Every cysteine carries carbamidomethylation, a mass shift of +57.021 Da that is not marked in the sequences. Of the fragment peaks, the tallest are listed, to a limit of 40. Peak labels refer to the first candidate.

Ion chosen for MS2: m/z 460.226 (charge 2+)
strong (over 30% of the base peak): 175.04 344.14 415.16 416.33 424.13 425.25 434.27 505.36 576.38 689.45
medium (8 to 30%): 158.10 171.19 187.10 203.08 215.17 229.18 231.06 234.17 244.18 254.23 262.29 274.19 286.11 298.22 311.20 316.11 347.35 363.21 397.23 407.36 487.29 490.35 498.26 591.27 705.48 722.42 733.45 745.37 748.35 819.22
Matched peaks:
203.08	a2
231.06	b2
244.18	y2-H2O or y5-H2O^2+
262.29	y2
316.11	a3
344.14	b3
363.21	y3
397.23	b4-H2O
415.16	b4
434.27	y4
487.29	y5-H2O
505.36	y5
576.38	y6
689.45	y7
745.37	a8
First choice: DDLAAATDK, probability 0.99
Modifications: none
Elemental formula: C37H62N10O17
Monoisotopic mass: 918.4294 Da
Intensity explained: 48%
Cleavages seen: 6 of 8
Precursor neutral mass: 918.437 Da
Residues whose order the peaks leave open: D8-K9

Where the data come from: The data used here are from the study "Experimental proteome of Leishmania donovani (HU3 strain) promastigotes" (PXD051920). The sample was taken from Leishmania donovani. Mid-log promastigotes lysed in SDS/urea buffer; S-Trap trypsin digestion or short-run SDS-PAGE in-gel digestion with trypsin or chymotrypsin; C18 desalting; nanoLC (180 min gradient, C18) on LTQ-Orbitrap Velos Pro, top-20 DDA with dynamic exclusion. Sample conditions: strain: HU3; material: promastigote cells; time: mid-logarithmic growth phase; medium: RPMI with 10% fetal bovine serum and hemin. The proteins underwent trypsin digestion. The mass spectrometer was LTQ Orbitrap Velos. Expect fragment mass errors of up to 0.5 m/z.